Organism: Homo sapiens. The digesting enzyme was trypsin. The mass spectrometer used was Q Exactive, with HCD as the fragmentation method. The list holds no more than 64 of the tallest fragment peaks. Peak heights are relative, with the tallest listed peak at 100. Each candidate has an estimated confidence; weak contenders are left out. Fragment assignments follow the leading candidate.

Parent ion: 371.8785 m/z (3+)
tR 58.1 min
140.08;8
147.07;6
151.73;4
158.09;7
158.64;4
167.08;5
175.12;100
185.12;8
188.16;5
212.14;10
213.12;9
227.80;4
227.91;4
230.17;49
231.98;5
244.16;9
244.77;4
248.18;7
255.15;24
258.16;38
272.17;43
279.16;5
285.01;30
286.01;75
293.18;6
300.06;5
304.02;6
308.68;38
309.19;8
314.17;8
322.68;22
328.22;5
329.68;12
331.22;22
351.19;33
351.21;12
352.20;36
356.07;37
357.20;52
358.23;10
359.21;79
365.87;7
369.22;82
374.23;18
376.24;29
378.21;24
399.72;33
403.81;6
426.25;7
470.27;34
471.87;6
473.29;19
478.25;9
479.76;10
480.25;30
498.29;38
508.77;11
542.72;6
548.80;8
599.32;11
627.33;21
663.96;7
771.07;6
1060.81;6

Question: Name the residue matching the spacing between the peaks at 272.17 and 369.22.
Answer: The residue matching the gap of 97.05 is proline (P), residue mass 97.05.

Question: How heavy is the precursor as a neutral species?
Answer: 1112.614 Da, obtained as 3 × (m/z − 1.00728).

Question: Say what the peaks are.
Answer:
m/z 175.12: y_1
m/z 369.22: y_3
m/z 359.21: b_1
m/z 230.17: intact tag
m/z 272.17: y_2
m/z 258.16: b_2^2
m/z 498.29: b_2-NH3
m/z 352.20: y_3-NH3
m/z 470.27: y_4
m/z 255.15: y_2-NH3
m/z 378.21: y_6^2
m/z 322.68: b_3^2
m/z 331.22: a_1
m/z 627.33: b_3-NH3
m/z 351.21: y_3-H2O
m/z 314.17: b_3-NH3^2
m/z 185.12: y_3^2
m/z 365.87: p-H2O^3
m/z 158.09: y_1-NH3

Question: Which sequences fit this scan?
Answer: [TMT6plex]-ERETPPR
Assignment confidence: 0.99

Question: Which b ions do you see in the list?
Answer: b1, b2 and b3.